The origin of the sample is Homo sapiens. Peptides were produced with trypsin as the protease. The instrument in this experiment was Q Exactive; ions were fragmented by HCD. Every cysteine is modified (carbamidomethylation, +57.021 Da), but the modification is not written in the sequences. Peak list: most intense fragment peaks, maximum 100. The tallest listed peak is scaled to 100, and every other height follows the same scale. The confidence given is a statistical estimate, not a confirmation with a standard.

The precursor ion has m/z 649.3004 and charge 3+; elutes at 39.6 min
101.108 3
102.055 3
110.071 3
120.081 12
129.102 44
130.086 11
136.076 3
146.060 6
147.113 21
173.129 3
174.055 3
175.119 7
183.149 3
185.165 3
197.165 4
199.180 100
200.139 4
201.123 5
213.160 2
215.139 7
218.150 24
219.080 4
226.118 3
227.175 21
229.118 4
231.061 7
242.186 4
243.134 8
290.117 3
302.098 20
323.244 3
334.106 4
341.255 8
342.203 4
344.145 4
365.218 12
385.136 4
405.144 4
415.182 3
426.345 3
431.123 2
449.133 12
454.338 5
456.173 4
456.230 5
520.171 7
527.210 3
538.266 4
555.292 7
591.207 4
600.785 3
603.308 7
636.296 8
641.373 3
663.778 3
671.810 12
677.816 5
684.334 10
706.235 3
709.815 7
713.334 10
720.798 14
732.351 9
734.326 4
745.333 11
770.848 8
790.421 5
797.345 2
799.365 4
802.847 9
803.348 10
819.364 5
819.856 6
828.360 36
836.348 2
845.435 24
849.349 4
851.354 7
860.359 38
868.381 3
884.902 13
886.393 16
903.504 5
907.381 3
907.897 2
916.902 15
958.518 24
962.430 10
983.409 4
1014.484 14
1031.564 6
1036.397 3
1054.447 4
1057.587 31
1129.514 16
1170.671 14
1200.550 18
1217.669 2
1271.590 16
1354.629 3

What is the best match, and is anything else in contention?
LLDDAM(ox)AADKSDEW(kyn)FAK
Assignment confidence: 0.90

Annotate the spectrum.
199.180 a2 | 129.102 y1-H2O | 860.359 y15++ | 828.360 y15-CH4SO++ | 218.150 y2 | 147.113 y1 | 227.175 b2 | 302.098 int. DDA | 1200.550 y10 | 886.393 y7 | 1129.514 y9 | 1271.590 y11 | 916.902 y16++ | 1014.484 y8 | 884.902 y16-CH4SO++ | 120.081 Imm-F | 449.133 int. DDAM(ox) | 365.218 y3 | 130.086 y1-NH3 | 745.333 y13++ | 803.348 y14++ iso1 | 713.334 y13-CH4SO++ | 684.334 y5 | 802.847 y14++ | 770.848 y14-CH4SO++ | 636.296 y11++ | 555.292 y4 | 231.061 int. DD | 709.815 y12++ | 851.354 y15-H2O++ | 201.123 y2-NH3 | 677.816 y12-CH4SO++ | 538.266 y4-NH3 | 219.080 int. AM(ox) | 200.139 y2-H2O | 334.106 int. DAM(ox) | 229.118 int. LD | 799.365 y6 | 344.145 int. LDD | 405.144 int. DAM(ox)A | 342.203 b3 | 1354.629 y12-CH4SO | 600.785 y10++ | 101.108 Imm-K | 102.055 Imm-E | 868.381 y7-H2O | 415.182 int. LDDA | 290.117 int. AM(ox)A | 907.897 y16-H2O++

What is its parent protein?
Glyoxalase domain-containing protein 4 (GLOD4, Q9HC38), residues 289 to 305.